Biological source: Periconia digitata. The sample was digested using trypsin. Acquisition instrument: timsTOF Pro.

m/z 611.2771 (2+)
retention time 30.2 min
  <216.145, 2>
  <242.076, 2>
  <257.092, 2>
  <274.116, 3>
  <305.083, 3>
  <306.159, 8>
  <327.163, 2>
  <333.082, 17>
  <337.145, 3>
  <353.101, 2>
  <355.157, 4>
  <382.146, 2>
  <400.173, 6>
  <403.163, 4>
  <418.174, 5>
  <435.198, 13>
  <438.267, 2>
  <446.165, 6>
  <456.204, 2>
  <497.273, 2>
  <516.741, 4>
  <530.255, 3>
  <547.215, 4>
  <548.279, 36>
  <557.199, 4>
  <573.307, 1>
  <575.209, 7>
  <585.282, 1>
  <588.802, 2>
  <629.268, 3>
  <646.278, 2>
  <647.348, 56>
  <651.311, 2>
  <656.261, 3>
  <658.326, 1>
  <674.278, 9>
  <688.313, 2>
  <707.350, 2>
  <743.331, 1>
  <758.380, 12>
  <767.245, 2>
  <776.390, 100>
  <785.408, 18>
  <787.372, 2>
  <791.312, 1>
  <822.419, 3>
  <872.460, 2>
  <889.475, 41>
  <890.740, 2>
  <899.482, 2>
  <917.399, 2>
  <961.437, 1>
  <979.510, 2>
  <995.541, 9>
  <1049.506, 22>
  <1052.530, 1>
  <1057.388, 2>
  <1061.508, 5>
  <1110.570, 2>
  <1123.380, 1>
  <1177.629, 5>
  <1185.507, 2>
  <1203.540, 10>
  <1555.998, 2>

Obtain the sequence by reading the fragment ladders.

Precursor neutral mass is 1220.540 Da (m/z 611.2771, charge state 2+).

y-ion ladder, read starting at the C-terminus, from H2O plus a proton (19.018):
y2 306.159: +287.141 = a gap consistent with M + R, or T + W
y3 435.198: +129.039 = E
y4 548.279: +113.081 = L/I
y5 647.348: +99.069 = V
y6 776.390: +129.042 = E
y7 889.475: +113.085 = L/I
y8 1049.506: +160.031 = C(+57.02)
What is left from the last y ion to MH+: 172.04 = a gap consistent with D + G

b series | from N-terminus | start H+ (1.007):
b? 333.082: +332.075 = a stretch of undetermined residues
b? 446.165: +113.083 = L/I
b? 575.209: +129.044 = E
b? 674.278: +99.069 = V
b? 787.372: +113.094 = L/I
What is left from the last b ion to MH+ less water: 416.16 = a stretch of undetermined residues

That gives [gap 172.04]C[+57.0215]LEVLE[gap 287.141]; these steps do not settle the rest. Leu and Ile weigh the same, so both are written L.

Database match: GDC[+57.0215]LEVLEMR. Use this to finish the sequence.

Gap 172.04 -> GD (172.048)
Gap 287.141 -> MR (287.142)
Its calculated mass is 1220.553 Da, and the precursor gives 1220.540.

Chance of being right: 99%
Marked peaks:
306.159: y2
435.198: y3
548.279: y4
647.348: y5
776.390: y6
889.475: y7
1049.506: y8
333.082: b3
446.165: b4
575.209: b5
674.278: b6
787.372: b7
418.174: y3-NH3
758.380: y6-H2O
872.460: y7-NH3
516.741: y8-NH3^2
557.199: b5-H2O
656.261: b6-H2O
305.083: a3
547.215: a5
646.278: a6
403.163: internal C[+57.0215]LE